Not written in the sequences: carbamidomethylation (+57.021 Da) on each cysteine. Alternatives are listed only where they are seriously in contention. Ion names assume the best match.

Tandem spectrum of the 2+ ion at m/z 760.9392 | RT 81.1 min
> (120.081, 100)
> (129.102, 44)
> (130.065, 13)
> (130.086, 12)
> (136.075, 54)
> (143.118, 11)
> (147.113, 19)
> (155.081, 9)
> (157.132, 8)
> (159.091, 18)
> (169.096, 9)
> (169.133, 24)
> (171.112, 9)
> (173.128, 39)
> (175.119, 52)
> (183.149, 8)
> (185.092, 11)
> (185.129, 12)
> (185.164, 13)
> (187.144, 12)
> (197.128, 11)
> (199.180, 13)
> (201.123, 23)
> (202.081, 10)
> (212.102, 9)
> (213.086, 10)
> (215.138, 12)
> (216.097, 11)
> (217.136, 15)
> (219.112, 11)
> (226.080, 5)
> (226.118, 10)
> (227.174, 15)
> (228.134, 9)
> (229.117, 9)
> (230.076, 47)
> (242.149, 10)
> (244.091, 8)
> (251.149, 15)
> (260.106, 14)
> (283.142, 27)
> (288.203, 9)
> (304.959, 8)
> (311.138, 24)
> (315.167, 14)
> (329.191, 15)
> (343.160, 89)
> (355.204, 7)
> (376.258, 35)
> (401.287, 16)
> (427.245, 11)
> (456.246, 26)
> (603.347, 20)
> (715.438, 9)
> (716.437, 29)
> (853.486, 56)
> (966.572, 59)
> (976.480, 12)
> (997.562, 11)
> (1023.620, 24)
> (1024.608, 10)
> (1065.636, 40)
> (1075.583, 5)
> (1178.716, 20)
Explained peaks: 175.119 y1 +R; 288.203 y2 +I; 401.287 y3 +L; 603.347 y5 +SD; 716.437 y6 +L; 853.486 y7 +H; 427.245 y7 2+; 966.572 y8 +L; 1065.636 y9 +V; 1178.716 y10 +L; 230.076 b2 +ND; 343.160 b3 +L; 456.246 b4 +L; 202.081 a2; 315.167 a3
Proposed peptides: {"NDLLVLHLSDLIR": "99%"}
PTMs: none
Elemental formula: C68H117N19O20
Calculated monoisotopic mass: 1519.8722 Da
Explained intensity: 38%
Bond coverage: 10 of 12
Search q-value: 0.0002
Protein: HEAT repeat-containing protein 5B (Heatr5b, Q8C547)
Taxon: Mus musculus
Measured neutral mass: 1519.864 Da

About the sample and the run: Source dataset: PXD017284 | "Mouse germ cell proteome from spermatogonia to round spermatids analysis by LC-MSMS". The origin of the sample is Mus musculus. Sample conditions: material: male germ cells; fraction: fraction 4. The proteins underwent trypsin digestion. Acquisition: HCD on Q Exactive HF.